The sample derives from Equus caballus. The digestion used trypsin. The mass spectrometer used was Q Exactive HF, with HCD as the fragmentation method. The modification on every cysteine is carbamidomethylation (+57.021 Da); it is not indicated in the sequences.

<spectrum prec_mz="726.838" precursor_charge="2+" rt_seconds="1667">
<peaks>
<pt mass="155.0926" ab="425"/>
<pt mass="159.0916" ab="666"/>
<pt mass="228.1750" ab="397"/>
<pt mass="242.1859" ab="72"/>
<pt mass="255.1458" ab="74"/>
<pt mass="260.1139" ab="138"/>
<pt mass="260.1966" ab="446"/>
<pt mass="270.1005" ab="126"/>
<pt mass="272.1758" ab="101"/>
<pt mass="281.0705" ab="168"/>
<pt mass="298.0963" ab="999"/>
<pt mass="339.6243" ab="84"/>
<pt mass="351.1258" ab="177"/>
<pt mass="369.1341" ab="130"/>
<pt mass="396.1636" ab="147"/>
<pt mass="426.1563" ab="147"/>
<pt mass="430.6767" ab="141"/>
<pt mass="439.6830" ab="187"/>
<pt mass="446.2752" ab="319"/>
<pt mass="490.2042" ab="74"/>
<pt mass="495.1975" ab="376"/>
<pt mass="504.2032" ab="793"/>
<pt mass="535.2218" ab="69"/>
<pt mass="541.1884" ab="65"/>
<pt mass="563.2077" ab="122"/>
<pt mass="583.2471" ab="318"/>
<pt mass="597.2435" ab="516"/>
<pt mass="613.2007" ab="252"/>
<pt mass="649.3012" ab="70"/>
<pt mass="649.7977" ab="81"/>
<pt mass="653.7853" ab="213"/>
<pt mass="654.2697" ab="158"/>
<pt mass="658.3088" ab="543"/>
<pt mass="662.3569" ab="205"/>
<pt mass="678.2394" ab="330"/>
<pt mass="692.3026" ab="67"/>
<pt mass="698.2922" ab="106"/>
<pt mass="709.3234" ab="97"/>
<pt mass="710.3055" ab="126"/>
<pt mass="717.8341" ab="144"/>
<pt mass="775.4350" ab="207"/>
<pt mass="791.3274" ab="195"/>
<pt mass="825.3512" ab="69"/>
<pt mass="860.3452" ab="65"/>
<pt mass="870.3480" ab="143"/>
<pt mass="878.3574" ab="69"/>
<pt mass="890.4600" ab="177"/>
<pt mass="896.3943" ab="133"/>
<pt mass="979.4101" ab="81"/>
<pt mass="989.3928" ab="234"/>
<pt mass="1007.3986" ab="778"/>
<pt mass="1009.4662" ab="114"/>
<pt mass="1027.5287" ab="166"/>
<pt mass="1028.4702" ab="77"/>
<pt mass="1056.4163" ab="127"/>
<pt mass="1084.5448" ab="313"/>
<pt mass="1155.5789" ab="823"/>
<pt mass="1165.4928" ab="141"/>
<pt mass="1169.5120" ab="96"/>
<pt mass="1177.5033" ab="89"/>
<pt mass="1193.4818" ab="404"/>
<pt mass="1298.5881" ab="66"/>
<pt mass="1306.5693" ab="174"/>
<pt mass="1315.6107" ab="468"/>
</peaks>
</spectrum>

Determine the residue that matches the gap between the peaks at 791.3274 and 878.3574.
The difference is 87.0300, which corresponds to serine (S), residue mass 87.0320.

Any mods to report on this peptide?
No modifications to list.

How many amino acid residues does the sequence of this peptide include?
Residues: 12.

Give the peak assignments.
  159.0916 Imm-W
  242.1859 y2-18
  260.1966 y2
  270.1005 a2
  298.0963 b2
  339.6243 b6(2+)
  351.1258 b3-18
  369.1341 b3
  396.1636 b7(2+)
  426.1563 b4
  430.6767 b8-18(2+)
  439.6830 b8(2+)
  446.2752 y3
  495.1975 b9-18(2+)
  504.2032 b9(2+)
  535.2218 a5
  563.2077 b5
  597.2435 b10(2+)
  649.3012 y11-18(2+)
  649.7977 y11-17(2+)
  653.7853 b11(2+)
  658.3088 y11(2+)
  662.3569 y5
  678.2394 b6
  717.8341 precursor-18(2+)
  775.4350 y6
  791.3274 b7
  860.3452 b8-18
  878.3574 b8
  890.4600 y7
  979.4101 a9
  989.3928 b9-18
  1007.3986 b9
  1027.5287 y8
  1084.5448 y9
  1155.5789 y10
  1193.4818 b10
  1298.5881 y11-17
  1306.5693 b11
  1315.6107 y11

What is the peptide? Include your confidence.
{"HCAGHDLSEWLK": "near certain, 99%"}